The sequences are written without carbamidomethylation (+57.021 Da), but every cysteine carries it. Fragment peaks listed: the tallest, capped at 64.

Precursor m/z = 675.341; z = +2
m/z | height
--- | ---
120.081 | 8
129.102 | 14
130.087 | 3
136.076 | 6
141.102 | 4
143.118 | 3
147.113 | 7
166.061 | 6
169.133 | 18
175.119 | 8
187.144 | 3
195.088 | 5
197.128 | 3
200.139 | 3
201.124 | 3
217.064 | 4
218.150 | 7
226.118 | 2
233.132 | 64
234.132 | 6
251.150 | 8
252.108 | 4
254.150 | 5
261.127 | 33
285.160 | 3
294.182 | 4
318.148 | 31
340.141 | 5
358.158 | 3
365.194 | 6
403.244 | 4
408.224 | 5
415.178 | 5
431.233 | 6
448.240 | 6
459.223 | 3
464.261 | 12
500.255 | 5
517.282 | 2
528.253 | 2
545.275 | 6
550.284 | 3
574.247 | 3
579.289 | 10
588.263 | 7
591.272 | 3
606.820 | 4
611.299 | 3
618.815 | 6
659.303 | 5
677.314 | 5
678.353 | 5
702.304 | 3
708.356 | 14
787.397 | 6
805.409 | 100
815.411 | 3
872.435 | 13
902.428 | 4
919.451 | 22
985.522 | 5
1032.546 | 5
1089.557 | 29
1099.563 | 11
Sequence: M[+15.9949]IGLNPPYTEAK
Match confidence: almost certain
Modifications: oxidation on M1
Formula: C60H96N14O19S
Intensity explained: 65%
Protein: EGF-like domain-containing protein (LOC127374539, A0A8C4H5Z3)
Species: Dicentrarchus labrax
Measured neutral mass: 1348.667 Da
Order taken from the database: M1-I2, T9-E10
Marked peaks: 805.409 is y7 | 233.132 is a2 | 261.127 is b2 | 318.148 is b3 | 1089.557 is y10 | 919.451 is y8 | 708.356 is y6 | 129.102 is y1-H2O | 588.263 is internal PPYTE | 147.113 is y1 | 218.150 is y2 | 431.233 is b4 | 787.397 is y7-H2O | 136.076 is imm. Y | 545.275 is b5 | 448.240 is y4 | 659.303 is internal PPYTEA | 254.150 is b3-CH4SO | 197.128 is b2-CH4SO | 459.223 is internal PPYT | 200.139 is y2-H2O | 611.299 is y5 | 130.087 is y1-NH3 | 201.124 is y2-NH3 | 517.282 is a5 | 528.253 is b5-NH3

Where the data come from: The origin of the sample is Dicentrarchus labrax. Digestion protease: trypsin. MS/MS acquired on Orbitrap Exploris 480.